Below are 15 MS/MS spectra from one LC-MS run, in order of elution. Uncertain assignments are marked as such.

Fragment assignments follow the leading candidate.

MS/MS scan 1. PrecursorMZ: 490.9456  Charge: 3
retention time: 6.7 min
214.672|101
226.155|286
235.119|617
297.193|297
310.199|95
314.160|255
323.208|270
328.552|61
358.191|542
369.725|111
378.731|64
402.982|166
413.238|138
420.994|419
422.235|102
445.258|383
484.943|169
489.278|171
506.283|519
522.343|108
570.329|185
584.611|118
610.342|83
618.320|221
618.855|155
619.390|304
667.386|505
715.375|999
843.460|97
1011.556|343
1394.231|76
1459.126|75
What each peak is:
y_3	489.278
y_4	618.320
y_5	715.375
y_5++	358.191
y_6	843.460
y_6++	422.235
y_8	1011.556
y_8++	506.283
y_9++	570.329
y_10++	618.855
y_11++	667.386
y_11+++	445.258
b_2	235.119
b_7++	378.731
y_6-H2O++	413.238
b_3-H2O	314.160
b_6-H2O	610.342
b_7-H2O++	369.725
parent-H2O+++	484.943
PK internal	226.155
KPA internal	297.193
PPK internal	323.208
PKPAK internal	522.343
PPKPAK internal	619.390
Best candidate: HPPKPAKPEK[Lactyl]NR (prob. 70%)

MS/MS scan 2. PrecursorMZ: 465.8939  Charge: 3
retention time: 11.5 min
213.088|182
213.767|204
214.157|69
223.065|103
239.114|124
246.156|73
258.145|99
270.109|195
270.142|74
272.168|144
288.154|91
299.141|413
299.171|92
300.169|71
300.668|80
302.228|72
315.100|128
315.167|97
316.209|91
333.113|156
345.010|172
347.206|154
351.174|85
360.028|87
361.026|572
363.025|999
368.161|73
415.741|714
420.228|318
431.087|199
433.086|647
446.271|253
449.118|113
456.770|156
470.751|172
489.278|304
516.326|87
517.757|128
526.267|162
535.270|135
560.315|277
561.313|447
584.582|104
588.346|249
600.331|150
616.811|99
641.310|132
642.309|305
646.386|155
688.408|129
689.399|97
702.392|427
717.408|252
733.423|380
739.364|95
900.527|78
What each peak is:
y_3	489.278
y_4	588.346
y_5	702.392
y_6++	420.228
y_7++	470.751
y_8++	535.270
y_8-H2O++	526.267
a_2	299.141
Best candidate: YYETHNVK[Lactyl]NR (prob. 85%)
Precursor mass error: +1.4 ppm
Matched intensity: 19%
Organism: Homo sapiens

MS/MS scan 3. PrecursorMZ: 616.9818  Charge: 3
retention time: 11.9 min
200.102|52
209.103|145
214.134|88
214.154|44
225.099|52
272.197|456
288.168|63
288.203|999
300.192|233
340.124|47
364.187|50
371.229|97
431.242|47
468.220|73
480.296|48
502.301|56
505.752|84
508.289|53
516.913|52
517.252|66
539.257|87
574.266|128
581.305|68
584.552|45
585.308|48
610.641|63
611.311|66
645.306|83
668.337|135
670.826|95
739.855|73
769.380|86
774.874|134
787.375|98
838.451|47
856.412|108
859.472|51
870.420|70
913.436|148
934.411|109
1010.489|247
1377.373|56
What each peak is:
y_5	581.305
y_6	668.337
y_7	769.380
y_8	856.412
y_9	913.436
y_10	1010.489
y_10++	505.752
y_13++	670.826
y_15++	774.874
b_2	300.192
b_3	371.229
b_4	508.289
b_7	838.451
a_2	272.197
a_4	480.296
parent-H2O+++	610.641
AH internal	209.103
HS internal	225.099
HSD internal	340.124
HSDK internal	468.220
Best candidate: K[Lactyl]VAHSDKPGSTSTASFR selected as M+1 (prob. 90%)
Matched intensity: 50%
Organism: Homo sapiens

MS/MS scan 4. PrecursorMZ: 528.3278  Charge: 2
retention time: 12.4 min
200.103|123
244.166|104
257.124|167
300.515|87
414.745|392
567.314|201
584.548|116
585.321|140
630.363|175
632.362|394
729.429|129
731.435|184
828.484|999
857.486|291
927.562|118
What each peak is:
y_2	244.166
y_5	632.362
y_6	731.435
y_7	828.484
y_7++	414.745
PVSK[Lactyl]T internal	585.321
Best candidate: KVPVSK[Lactyl]TPK (prob. 85%)
Precursor mass error: +2.3 ppm
Matched intensity: 61%
Organism: Homo sapiens

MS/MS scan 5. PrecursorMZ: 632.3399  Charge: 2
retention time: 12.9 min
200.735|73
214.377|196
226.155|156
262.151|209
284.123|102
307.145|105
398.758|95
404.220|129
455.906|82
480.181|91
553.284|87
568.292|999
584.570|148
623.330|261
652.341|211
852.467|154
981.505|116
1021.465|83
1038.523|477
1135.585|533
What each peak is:
y_3	404.220
y_5	652.341
y_6	852.467
y_7	981.505
y_8	1038.523
y_9	1135.585
y_9++	568.292
b_2	226.155
parent-H2O++	623.330
PGE internal	284.123
Best candidate: KPGEK[Lactyl]TFTQR (prob. 75%)

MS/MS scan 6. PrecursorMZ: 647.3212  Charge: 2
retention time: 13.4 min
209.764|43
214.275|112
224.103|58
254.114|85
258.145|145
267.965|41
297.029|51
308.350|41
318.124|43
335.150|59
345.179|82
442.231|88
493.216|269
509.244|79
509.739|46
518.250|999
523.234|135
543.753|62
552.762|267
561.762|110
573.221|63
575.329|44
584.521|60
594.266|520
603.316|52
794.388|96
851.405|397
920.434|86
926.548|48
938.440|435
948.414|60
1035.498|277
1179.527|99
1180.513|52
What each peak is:
y_2	335.150
y_4	493.216
y_5	594.266
y_6	794.388
y_7	851.405
y_8	938.440
y_9	1035.498
y_9++	518.250
y_10++	561.762
b_3	258.145
b_5	442.231
y_2-NH3	318.124
y_8-H2O	920.434
y_9-H2O++	509.244
y_9-NH3++	509.739
y_10-H2O++	552.762
SGK[Lactyl] internal	345.179
Best candidate: LGSPSGK[Lactyl]TGTC[Carbamidomethyl]R selected as M+1 (prob. 90%)
Matched intensity: 78%
Organism: Homo sapiens

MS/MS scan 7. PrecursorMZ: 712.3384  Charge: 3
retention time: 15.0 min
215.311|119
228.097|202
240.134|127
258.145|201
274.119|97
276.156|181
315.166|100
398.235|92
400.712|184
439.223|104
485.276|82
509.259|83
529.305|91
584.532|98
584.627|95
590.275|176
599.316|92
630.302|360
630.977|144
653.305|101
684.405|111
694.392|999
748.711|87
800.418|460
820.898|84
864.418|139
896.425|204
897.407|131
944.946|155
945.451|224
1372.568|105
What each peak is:
y_2	276.156
y_6	590.275
y_8	800.418
y_8++	400.712
y_17++	896.425
y_18++	944.946
y_18+++	630.302
y_2-H2O	258.145
b_3-H2O	228.097
y_18++ isotope	945.451
Best candidate: ASSPSGKM[Oxidation]GGEEK[Lactyl]PIGAGEEK selected as M+1 (prob. 20%) / ASSPSGK[Lactyl]M[Oxidation]GGEEKPIGAGEEK selected as M+1 (prob. 15%)
Same sequence; the site is what is uncertain.

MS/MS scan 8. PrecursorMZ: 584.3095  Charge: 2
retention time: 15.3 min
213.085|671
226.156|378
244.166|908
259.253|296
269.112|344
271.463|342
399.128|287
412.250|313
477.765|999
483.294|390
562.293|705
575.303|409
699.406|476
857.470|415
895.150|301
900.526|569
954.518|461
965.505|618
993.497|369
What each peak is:
y_2	244.166
y_4	412.250
y_5	483.294
y_8	857.470
y_9	954.518
y_9++	477.765
b_2	213.085
y_2-H2O	226.156
parent-NH3++	575.303
Best candidate: PDPSK[Lactyl]SAPAPK selected as M+1 (prob. 90%)
Matched intensity: 53%
Organism: Homo sapiens

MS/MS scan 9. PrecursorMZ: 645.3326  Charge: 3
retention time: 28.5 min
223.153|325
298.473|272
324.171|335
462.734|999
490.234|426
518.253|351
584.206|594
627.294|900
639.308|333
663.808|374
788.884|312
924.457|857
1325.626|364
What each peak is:
y_4	490.234
y_5	627.294
y_7	924.457
y_7++	462.734
y_11	1325.626
y_8-H2O++	518.253
Best candidate: GISVHISNAEPK[Lactyl]HNSNR selected as M+2 (prob. 40%)

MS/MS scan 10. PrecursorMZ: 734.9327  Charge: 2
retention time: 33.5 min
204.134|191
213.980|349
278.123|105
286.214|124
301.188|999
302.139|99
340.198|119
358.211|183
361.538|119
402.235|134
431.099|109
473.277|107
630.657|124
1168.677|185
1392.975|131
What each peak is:
y_2	204.134
y_3	301.188
y_4	402.235
y_5	473.277
b_4	358.211
b_4-H2O	340.198
Best candidate: KGATPGK[Lactyl]ALVATPGK selected as M+1 (prob. 40%)

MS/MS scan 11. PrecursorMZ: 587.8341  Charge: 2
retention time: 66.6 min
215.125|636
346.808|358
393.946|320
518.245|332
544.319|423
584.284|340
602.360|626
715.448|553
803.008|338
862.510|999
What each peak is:
y_4	602.360
y_5	715.448
y_6	862.510
y_8++	544.319
Best candidate: SPQFINLK[Lactyl]R (prob. 80%)

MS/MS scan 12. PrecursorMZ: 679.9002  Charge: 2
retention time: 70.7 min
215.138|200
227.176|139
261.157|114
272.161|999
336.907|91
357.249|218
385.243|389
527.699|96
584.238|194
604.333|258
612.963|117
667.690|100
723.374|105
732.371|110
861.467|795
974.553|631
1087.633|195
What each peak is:
y_6	604.333
y_8	861.467
y_9	974.553
y_10	1087.633
b_3	272.161
b_4	385.243
a_4	357.249
TI internal	215.138
LI internal	227.176
Best candidate: TGLIIGK[Lactyl]GGETIK (prob. 40%)

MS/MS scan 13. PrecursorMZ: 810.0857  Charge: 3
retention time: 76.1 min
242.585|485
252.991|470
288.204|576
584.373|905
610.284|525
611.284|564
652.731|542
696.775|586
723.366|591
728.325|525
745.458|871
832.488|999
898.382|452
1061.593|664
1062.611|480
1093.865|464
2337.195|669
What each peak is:
y_2	288.204
y_6	745.458
y_7	832.488
y_9	1061.593
b_5	610.284
b_6	723.366
b_5 isotope	611.284
Best candidate: HELTEISNVDVETQSGK[Lactyl]TVIR selected as M+1 (prob. 40%)

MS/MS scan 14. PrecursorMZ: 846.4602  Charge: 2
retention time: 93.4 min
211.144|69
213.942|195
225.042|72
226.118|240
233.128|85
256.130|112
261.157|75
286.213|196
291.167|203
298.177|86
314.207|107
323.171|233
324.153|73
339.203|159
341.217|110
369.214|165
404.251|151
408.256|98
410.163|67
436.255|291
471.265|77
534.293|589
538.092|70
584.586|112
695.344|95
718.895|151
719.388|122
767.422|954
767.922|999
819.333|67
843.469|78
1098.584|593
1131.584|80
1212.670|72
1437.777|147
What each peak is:
y_3	291.167
y_4	404.251
y_9	1098.584
y_12++	718.895
b_3	256.130
LPS internal	298.177
PPQ internal	323.171
PQL internal	339.203
PPQL internal	436.255
YK[Lactyl]IG internal	534.293
PSFYK[Lactyl] internal	695.344
Best candidate: SAPPQLPSFYK[Lactyl]IGSK (prob. 30%)

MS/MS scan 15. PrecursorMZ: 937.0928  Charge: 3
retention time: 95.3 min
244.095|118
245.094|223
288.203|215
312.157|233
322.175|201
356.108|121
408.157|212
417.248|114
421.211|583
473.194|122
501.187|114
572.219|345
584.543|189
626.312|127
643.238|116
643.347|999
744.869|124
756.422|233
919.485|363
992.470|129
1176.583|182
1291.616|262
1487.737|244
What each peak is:
y_2	288.203
y_3	417.248
y_5	643.347
y_5++	322.175
y_6	756.422
y_7	919.485
y_9	1176.583
y_10	1291.616
y_12	1487.737
b_3	421.211
y_5-NH3	626.312
DQ internal	244.095
PM[Oxidation] internal	245.094
PVD internal	312.157
PM[Oxidation]Y internal	408.157
Best candidate: GYK[Lactyl]YN[Deamidated]PM[Oxidation]YSEPVDQEYLPEELR (prob. 35%)

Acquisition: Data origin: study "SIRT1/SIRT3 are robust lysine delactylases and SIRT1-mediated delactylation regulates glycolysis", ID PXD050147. This one is from Homo sapiens. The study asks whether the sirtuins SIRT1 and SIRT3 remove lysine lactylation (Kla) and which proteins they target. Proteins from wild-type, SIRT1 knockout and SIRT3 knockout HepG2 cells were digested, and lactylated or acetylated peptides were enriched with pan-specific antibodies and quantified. HepG2 cell lysates were digested in solution with trypsin. Peptides were enriched with pan anti-Kla or pan anti-Kac antibody beads in NETN buffer, eluted with 0.1% TFA, and analysed label-free on a Q Exactive HF. Protease for the digest: trypsin. These are HCD spectra acquired on Q Exactive HF.